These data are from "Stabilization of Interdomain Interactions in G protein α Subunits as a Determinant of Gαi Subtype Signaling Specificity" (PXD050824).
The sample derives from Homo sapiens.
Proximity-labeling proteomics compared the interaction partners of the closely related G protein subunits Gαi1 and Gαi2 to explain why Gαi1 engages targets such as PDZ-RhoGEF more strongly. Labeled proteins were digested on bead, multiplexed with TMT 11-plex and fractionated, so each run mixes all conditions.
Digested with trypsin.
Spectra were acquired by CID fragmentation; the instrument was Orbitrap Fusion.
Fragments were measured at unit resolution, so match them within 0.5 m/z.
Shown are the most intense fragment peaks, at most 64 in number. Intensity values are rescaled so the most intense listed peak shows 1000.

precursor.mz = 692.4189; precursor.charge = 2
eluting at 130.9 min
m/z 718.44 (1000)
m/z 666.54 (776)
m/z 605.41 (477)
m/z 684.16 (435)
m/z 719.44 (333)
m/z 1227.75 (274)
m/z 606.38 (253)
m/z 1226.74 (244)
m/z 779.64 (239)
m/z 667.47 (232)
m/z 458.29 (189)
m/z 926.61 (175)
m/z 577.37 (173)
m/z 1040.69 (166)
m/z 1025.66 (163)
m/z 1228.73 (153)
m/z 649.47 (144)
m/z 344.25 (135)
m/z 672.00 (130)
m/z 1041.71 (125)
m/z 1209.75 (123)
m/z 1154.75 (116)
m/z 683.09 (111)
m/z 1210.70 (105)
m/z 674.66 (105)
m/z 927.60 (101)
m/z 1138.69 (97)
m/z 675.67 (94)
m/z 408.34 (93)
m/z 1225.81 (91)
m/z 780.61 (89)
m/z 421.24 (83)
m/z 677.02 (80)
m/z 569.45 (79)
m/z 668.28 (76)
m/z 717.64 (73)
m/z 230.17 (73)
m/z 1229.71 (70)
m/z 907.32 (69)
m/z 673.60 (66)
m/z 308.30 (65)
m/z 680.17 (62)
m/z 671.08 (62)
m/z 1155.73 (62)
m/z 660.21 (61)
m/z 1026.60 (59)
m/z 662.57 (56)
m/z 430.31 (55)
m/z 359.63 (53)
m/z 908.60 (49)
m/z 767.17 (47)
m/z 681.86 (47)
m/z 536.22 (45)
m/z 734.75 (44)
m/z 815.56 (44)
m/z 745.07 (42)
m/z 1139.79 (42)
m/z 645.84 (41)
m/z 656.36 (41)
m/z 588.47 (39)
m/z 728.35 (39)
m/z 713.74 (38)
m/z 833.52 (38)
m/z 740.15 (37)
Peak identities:
- b1, 344.25
- a2, 430.31
- b2, 458.29
- y5, 569.45
- a3, 577.37
- b3-NH3, 588.47
- b3, 605.41
- b3 isotope, 606.38
- y6-NH3, 649.47
- y6, 666.54
- y6 isotope, 667.47
- b4, 718.44
- b4 isotope, 719.44
- y7, 779.64
- y7 isotope, 780.61
- b5, 815.56
- y8-H2O, 908.60
- y8, 926.61
- y8 isotope, 927.60
- b7, 1025.66
- b7 isotope, 1026.60
- y9, 1040.69
- y9 isotope, 1041.71
- b8, 1138.69
- b8 isotope, 1139.79
- b9, 1209.75
- b9 isotope, 1210.70
Ranking:
- (tmt)-NNFLPPIIAR - 99%
Formula: C62[13C]4H107N16[15N]O15; Monoisotopic mass: 1382.8237 Da; Precursor mass error: -0.3 ppm; Matched intensity: 62%; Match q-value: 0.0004; From protein: Discoidin, CUB and LCCL domain-containing protein 2 (DCBLD2, Q96PD2); Observed mass: 1382.823 Da; Order not fixed by the main ion series: P6-I7